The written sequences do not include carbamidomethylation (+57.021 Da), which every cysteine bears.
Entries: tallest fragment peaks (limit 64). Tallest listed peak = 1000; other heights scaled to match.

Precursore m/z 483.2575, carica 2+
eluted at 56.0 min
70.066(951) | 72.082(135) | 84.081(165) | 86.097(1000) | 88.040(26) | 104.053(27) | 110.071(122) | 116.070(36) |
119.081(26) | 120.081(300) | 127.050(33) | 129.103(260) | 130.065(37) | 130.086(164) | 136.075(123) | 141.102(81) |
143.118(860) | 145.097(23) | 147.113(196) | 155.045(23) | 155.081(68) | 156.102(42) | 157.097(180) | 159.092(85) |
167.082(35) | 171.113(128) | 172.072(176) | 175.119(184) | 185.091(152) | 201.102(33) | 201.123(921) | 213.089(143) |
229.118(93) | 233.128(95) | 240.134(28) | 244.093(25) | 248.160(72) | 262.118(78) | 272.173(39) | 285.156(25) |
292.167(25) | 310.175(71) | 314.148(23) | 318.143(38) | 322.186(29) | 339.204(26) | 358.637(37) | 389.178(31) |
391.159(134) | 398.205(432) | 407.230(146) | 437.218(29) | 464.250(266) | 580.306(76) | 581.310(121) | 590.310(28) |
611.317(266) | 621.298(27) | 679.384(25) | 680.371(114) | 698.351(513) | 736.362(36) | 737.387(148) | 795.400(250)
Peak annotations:
- 86.097: imm L/I
- 70.066: imm P
- 143.118: a2
- 698.351: y6
- 398.205: y7²⁺
- 120.081: imm F
- 464.250: y4
- 611.317: y5
- 129.103: y1-H2O
- 795.400: y7
- 147.113: y1
- 157.097: internal PS-CO
- 84.081: imm K-NH3
- 130.086: y1-NH3
- 185.091: internal PS
- 407.230: y3
- 171.113: b2
- 136.075: imm Y
- 310.175: y2
- 155.081: internal GP
- 318.143: internal GPY
- 167.082: internal PS-H2O
- 292.167: y2-H2O
Peptide candidates: {"GLPSFGPYK": "99%"}
Modified residues: none
Formula: C47H68N10O12
Theoretical neutral mass: 964.5018 Da
Precursor mass error: -1.4 ppm
Explained intensity: 65%
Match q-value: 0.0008
Protein match: Dihydropyrimidine dehydrogenase [NADP(+)] (DPMN_064055, A0A9D4CCY5)
Protein's organism: Dreissena polymorpha
Stretches of unproven order: G1-L2

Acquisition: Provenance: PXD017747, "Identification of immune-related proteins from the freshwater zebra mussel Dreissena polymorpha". Organism: Dreissena polymorpha. The digestion used trypsin. Acquired on Q Exactive HF.